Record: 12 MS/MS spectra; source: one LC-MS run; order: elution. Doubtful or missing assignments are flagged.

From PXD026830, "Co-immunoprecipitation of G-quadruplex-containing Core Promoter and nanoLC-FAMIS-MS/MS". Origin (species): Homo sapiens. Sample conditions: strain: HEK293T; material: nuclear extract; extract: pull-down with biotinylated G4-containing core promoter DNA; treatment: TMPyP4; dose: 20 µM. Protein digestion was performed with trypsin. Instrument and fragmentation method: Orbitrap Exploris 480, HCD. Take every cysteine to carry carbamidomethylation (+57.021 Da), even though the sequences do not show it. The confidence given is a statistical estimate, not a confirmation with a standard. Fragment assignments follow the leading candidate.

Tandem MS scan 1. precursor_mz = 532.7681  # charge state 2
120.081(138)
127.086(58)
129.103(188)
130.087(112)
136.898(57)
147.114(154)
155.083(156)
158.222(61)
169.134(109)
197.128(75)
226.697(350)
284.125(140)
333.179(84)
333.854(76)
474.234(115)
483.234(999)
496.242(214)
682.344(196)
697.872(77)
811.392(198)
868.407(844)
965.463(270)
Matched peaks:
* 147.114 = y1
* 333.179 = y3
* 496.242 = y4
* 682.344 = y6
* 811.392 = y7
* 868.407 = y8
* 965.463 = y9
* 483.234 = y9^2+
* 197.128 = b2
* 129.103 = y1-H2O
* 130.087 = y1-NH3
* 474.234 = y9-H2O^2+
* 169.134 = a2
* 127.086 = int(PG-CO)
* 155.083 = int(PG)
* 284.125 = int(PGE)
Candidates:
1. VPGESVYGEK | 99%

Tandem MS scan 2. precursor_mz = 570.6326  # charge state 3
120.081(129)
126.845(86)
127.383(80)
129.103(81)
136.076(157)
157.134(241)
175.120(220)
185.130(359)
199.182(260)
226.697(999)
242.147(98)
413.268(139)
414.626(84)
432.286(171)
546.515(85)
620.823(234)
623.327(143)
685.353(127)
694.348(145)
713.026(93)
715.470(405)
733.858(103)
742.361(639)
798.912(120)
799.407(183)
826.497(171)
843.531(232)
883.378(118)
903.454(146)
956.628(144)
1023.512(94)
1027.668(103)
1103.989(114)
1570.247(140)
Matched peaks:
* 175.120 = y1
* 623.327 = y5
* 694.348 = y6
* 685.353 = y13^2+
* 742.361 = y14^2+
* 798.912 = y15^2+
* 903.454 = b9
* 733.858 = y14-NH3^2+
* 199.182 = a2
* 136.076 = Imm-Y
* 799.407 = y15^2+ M+1
Candidates:
1. IINEPTAAAIAYGLDR with a sodium ion in place of a proton (+21.982 Da) (unlocalised) | 40%

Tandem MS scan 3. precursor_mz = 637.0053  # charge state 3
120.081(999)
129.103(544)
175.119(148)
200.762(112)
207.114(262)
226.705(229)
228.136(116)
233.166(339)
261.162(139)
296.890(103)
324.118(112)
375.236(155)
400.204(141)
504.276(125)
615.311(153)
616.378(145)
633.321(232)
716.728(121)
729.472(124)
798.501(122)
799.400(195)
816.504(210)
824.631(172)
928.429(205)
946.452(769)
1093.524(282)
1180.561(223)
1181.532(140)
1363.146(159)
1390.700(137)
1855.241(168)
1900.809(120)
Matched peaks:
* 175.119 = y1
* 375.236 = y3
* 504.276 = y4
* 633.321 = y5
* 946.452 = y8
* 1093.524 = y9
* 1180.561 = y10
* 616.378 = b6
* 729.472 = b7
* 816.504 = b8
* 615.311 = y5-H2O
* 799.400 = y7-H2O
* 400.204 = y7-H2O^2+
* 928.429 = y8-H2O
* 798.501 = b8-H2O
* 228.136 = int(IGG)
* 233.166 = int(LF-CO)
* 261.162 = int(LF)
* 120.081 = Imm-F
Candidates:
1. KLFIGGLSFET[Dehydrated]TEESLR | 40%
2. KLFIGGLSFETT[Dehydrated]EESLR | 40%
3. KLFIGGLSFE[Dehydrated]TTEESLR | 5%
Localization is not certain.

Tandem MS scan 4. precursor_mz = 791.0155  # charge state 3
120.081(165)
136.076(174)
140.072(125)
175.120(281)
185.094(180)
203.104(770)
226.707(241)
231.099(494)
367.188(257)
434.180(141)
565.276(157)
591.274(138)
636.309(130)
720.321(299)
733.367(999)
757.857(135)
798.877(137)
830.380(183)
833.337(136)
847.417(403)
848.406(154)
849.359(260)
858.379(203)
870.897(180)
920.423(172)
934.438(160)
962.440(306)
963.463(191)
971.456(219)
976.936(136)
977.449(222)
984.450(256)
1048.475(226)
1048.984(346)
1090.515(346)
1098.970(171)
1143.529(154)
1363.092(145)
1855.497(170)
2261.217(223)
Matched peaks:
* 175.120 = y1
* 591.274 = y5
* 720.321 = y6
* 849.359 = y7
* 962.440 = y8
* 1090.515 = y9
* 870.897 = y14^2+
* 984.450 = y16^2+
* 1048.475 = y17^2+
* 1048.984 = y17^2+ M+1
Candidates:
1. M[Oxidation]QQNIQELEEQLEEEESAR with a sodium ion in place of a proton (+21.982 Da); the site is not settled | 90%

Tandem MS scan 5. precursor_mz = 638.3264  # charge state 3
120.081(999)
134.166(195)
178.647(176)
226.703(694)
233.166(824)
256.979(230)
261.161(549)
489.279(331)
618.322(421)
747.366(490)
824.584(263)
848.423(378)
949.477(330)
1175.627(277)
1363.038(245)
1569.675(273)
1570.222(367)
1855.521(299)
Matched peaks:
* 489.279 = y4
* 618.322 = y5
* 747.366 = y6
* 848.423 = y7
* 261.161 = b2
* 233.166 = a2
* 120.081 = Imm-F
Candidates:
1. LFIGGLSFETTEESLRN | 90%

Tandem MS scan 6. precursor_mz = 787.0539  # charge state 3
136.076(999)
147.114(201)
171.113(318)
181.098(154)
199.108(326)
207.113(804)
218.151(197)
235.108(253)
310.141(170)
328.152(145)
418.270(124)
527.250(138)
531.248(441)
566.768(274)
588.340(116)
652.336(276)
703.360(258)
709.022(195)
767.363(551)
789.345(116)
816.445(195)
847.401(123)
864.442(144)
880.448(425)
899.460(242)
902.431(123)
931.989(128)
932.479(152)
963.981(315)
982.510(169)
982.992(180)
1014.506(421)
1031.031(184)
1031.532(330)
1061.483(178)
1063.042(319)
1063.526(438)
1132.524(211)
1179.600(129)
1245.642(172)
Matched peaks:
* 147.114 = y1
* 218.151 = y2
* 418.270 = y4
* 652.336 = y6
* 767.363 = y7
* 880.448 = y8
* 899.460 = y17^2+
* 963.981 = y18^2+
* 1014.506 = y19^2+
* 709.022 = y20^3+
* 235.108 = b2
* 588.340 = y6-CH4SO
* 703.360 = y7-CH4SO
* 816.445 = y8-CH4SO
* 982.510 = y19-CH4SO^2+
* 207.113 = a2
* 171.113 = int(AV)
* 181.098 = int(PT-H2O)
* 199.108 = int(PT)
* 310.141 = int(PTE-H2O)
* 328.152 = int(PTE)
* 527.250 = int(PTEAQ)
* 136.076 = Imm-Y
Candidates:
1. YAPTEAQLNAVDALIDSM[Oxidation]SLAK with a sodium ion in place of a proton (+21.982 Da) (unlocalised) | 40%

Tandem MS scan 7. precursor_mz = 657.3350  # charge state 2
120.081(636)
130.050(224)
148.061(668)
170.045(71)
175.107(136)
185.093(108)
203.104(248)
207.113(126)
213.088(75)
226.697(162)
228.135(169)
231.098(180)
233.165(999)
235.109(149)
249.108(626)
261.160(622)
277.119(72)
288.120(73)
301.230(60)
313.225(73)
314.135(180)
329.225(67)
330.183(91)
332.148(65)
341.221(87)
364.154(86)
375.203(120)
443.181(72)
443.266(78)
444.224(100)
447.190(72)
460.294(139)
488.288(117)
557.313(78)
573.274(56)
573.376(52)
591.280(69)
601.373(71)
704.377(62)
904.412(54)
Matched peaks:
* 148.061 = y1
* 249.108 = y2
* 261.160 = b2
* 488.288 = b5
* 601.373 = b6
* 130.050 = y1-H2O
* 231.098 = y2-H2O
* 332.148 = y3-H2O
* 233.165 = a2
* 460.294 = a5
* 573.376 = a6
* 175.107 = int(TT-CO)
* 185.093 = int(TT-H2O)
* 203.104 = int(TT)
* 207.113 = int(SF-CO)
* 228.135 = int(IGG)
* 235.109 = int(SF)
* 277.119 = int(FE)
* 341.221 = int(IGGL)
* 364.154 = int(SFE)
* 375.203 = int(FIGG)
* 120.081 = Imm-F
Candidates:
1. LFIGGLSFETTE | 90%

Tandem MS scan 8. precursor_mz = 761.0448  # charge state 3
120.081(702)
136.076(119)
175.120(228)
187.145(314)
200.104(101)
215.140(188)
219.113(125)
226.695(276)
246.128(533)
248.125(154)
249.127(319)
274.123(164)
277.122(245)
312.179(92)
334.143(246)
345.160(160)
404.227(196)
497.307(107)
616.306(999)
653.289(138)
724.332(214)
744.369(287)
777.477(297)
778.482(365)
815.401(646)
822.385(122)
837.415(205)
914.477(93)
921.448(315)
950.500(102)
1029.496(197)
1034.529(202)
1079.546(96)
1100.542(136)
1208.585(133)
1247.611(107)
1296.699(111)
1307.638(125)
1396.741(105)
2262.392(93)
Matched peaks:
* 175.120 = y1
* 404.227 = y3
* 616.306 = y5
* 744.369 = y6
* 815.401 = y7
* 914.477 = y8
* 1029.496 = y9
* 1100.542 = y10
* 1247.611 = y11
* 277.122 = b2
* 822.385 = b7
* 921.448 = b8
* 1034.529 = b9
* 249.127 = a2
* 200.104 = int(AQ)
* 219.113 = int(FA)
* 334.143 = int(FAD)
* 120.081 = Imm-F
Candidates:
1. M[Dioxidation]LIAM[Oxidation]VDVIFADVAQPDQTR | 85%

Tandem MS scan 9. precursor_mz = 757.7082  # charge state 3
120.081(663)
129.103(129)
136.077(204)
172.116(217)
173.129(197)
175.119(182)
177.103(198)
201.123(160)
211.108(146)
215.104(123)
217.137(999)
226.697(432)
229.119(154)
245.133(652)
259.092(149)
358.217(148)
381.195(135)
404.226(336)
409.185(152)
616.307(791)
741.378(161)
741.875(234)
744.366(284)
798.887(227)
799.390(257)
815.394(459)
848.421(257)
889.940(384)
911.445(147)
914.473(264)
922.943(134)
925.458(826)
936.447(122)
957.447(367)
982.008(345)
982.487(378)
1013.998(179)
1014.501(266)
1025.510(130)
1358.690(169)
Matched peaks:
* 175.119 = y1
* 404.226 = y3
* 616.307 = y5
* 744.366 = y6
* 815.394 = y7
* 914.473 = y8
* 798.887 = y14^2+
* 848.421 = y15^2+
* 1013.998 = y18^2+
* 245.133 = b2
* 358.217 = b3
* 911.445 = b8
* 217.137 = a2
* 215.104 = int(DV)
* 120.081 = Imm-F
* 799.390 = y14^2+ M+1
* 1014.501 = y18^2+ M+1
Candidates:
1. MLIAM[Oxidation]VDVIFADVAQPDQTR, carrying a sodium ion in place of a proton (+21.982 Da) at an undetermined site | 90%

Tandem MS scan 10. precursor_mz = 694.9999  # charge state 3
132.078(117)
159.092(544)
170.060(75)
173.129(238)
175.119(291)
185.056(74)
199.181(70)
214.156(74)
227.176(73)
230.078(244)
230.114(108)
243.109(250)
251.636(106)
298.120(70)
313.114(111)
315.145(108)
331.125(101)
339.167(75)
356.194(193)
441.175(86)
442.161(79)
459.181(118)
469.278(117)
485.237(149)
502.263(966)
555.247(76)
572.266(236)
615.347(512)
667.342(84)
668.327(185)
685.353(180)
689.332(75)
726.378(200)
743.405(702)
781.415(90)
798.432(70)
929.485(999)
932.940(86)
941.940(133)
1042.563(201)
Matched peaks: none made
Candidates: no reliable match

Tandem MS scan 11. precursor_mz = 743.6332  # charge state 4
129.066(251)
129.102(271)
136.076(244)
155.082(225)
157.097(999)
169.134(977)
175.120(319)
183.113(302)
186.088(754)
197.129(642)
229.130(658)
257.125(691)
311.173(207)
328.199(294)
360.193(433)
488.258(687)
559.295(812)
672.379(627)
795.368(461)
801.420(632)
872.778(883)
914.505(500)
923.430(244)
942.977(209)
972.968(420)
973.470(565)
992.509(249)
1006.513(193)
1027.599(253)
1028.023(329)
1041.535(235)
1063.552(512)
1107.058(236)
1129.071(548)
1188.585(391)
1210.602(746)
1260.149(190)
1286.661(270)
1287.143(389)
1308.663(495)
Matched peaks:
* 175.120 = y1
* 488.258 = y5
* 559.295 = y6
* 672.379 = y7
* 801.420 = y8
* 914.505 = y9
* 1027.599 = y10
* 942.977 = y17^2+
* 992.509 = y18^2+
* 1028.023 = y19^2+
* 1063.552 = y20^2+
* 1129.071 = y21^2+
* 1210.602 = y22^2+
* 1308.663 = y24^2+
* 157.097 = b2
* 229.130 = y2-NH3
* 129.102 = a2
* 129.066 = int(GA)
* 169.134 = int(PV-CO)
* 186.088 = int(NA)
* 197.129 = int(PV)
* 257.125 = int(NAA)
* 360.193 = int(PVY)
* 136.076 = Imm-Y
Candidates:
1. VGAGAPVYMAAVLEYLTAEILELAGNAAR, carrying a potassium ion in place of a proton (+37.956 Da) at an undetermined site | 90%

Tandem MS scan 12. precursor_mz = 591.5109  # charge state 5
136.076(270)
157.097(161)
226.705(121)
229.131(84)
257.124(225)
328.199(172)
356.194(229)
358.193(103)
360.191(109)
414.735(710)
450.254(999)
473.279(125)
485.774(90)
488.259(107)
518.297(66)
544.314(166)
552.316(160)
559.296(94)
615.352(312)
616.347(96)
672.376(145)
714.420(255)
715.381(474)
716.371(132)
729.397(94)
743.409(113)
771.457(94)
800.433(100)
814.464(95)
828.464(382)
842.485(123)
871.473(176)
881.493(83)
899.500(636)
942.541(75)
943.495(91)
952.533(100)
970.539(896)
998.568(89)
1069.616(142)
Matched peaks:
* 488.259 = y5
* 559.296 = y6
* 672.376 = y7
* 157.097 = b2
* 356.194 = b5
* 552.316 = b7
* 715.381 = b8
* 828.464 = b9
* 899.500 = b10
* 970.539 = b11
* 1069.616 = b12
* 229.131 = y2-NH3
* 881.493 = b10-H2O
* 952.533 = b11-H2O
* 328.199 = a5
* 942.541 = a11
* 257.124 = int(NAA)
* 360.191 = int(PVY)
* 473.279 = int(PVYL)
* 544.314 = int(PVYLA)
* 615.352 = int(PVYLAA)
* 136.076 = Imm-Y
Candidates:
1. VGAGAPVYLAAVLEYLTAEILELAGNAAR plus a calcium ion in place of two protons (+37.947 Da), site not determined | 40%